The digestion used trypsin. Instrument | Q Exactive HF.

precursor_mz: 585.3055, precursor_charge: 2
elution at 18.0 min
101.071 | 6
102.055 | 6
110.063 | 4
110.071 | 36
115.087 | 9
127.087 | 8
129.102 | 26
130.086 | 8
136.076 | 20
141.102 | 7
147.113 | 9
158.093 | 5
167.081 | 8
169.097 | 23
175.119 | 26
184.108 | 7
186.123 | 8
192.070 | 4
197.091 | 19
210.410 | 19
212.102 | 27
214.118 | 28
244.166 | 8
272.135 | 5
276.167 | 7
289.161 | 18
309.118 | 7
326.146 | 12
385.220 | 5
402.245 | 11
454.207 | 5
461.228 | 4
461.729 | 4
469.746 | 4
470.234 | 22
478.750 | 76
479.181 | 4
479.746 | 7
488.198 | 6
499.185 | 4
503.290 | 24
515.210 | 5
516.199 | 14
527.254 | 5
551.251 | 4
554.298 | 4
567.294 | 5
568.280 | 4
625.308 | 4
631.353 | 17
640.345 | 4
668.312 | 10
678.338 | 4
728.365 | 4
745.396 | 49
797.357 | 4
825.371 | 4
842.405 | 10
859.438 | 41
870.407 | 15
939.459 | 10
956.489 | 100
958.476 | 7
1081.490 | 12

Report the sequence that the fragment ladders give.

The 2+ precursor ion, m/z 585.3055, has neutral mass 1168.596 Da.

y ladder as read from the C-terminus, with water plus a proton (19.018) as the base:
y1 175.119: +156.101 = R
y2 289.161: +114.042 = N
y3 402.245: +113.084 = L/I
y4 503.290: +101.045 = T
y5 631.353: +128.063 = Q
y6 745.396: +114.043 = N
y7 859.438: +114.042 = N
y8 956.489: +97.051 = P
Intact peptide (MH+) less the final y ion: 213.11 = a gap consistent with G + R, or N + V

Putting the steps together: [213.11]PNNQTLNR. This is not a full sequence. Leu and Ile weigh the same, so both are written L.

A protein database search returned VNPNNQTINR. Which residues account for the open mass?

213.11: VN, 213.111 by calculation
The whole peptide comes to 1168.595 Da, against 1168.596 measured.

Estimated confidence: 0.99
Peak annotations:
175.119 y1 +R
289.161 y2 +N
402.245 y3 +I
503.290 y4 +T
631.353 y5 +Q
745.396 y6 +N
859.438 y7 +N
956.489 y8 +P
478.750 y8^2
214.118 b2 +VN
158.093 y1-17
272.135 y2-17
385.220 y3-17
728.365 y6-17
842.405 y7-17
939.459 y8-17
469.746 y8-18^2
470.234 y8-17^2
527.254 y9-17^2
197.091 b2-17
186.123 a2
184.108 NP-28 internal
212.102 NP internal
326.146 NPN internal
454.207 PNNQ internal
101.071 Q immonium